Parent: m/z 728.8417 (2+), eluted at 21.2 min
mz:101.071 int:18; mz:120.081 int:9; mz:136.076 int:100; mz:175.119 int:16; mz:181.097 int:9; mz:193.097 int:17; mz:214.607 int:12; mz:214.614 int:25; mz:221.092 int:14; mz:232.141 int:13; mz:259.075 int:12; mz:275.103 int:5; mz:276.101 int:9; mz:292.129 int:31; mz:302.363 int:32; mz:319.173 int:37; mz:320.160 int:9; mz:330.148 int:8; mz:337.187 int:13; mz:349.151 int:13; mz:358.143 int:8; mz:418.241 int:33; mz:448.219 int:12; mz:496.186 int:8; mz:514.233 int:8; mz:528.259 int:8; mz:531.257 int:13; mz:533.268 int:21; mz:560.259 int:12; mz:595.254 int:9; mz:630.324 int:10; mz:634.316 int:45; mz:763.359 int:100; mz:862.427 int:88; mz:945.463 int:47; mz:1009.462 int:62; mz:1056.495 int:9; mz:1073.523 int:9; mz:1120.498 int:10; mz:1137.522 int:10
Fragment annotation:
ion	m/z
y1 +R	175.119
y2 +G	232.141
y3 +S	319.173
y4 +V	418.241
y5 +D	533.268
y6 +T	634.316
y7 +E	763.359
y8 +V	862.427
y9 +M[+15.9949]	1009.462
y10 +Q	1137.522
b3 +VGY	320.160
b4 +Q	448.219
b5 +M[+15.9949]	595.254
y9-CH4SO	945.463
y10-CH4SO	1073.523
y10-H2O^2	560.259
b5-CH4SO	531.257
b6-CH4SO	630.324
b10-H2O	1120.498
internal GY-CO	193.097
internal GY	221.092
internal QM[+15.9949]	276.101
internal YQ	292.129
internal GYQ	349.151
internal GYQM[+15.9949]	496.186
Q immonium	101.071
Y immonium	136.076
First choice: VGYQM[+15.9949]VETDVSGR (prob. 99%)
Chemical formula: C60H97N17O23S
Monoisotopic mass: 1455.6664 Da
Error: +1.7 ppm
Bond coverage: 10 of 12
Order not shown by the fragments: V1-Y3

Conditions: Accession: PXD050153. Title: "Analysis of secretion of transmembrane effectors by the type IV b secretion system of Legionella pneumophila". This sample is of Legionella pneumophila origin. Protease for the digest: trypsin. MS instrument: Q Exactive | fragmentation: HCD.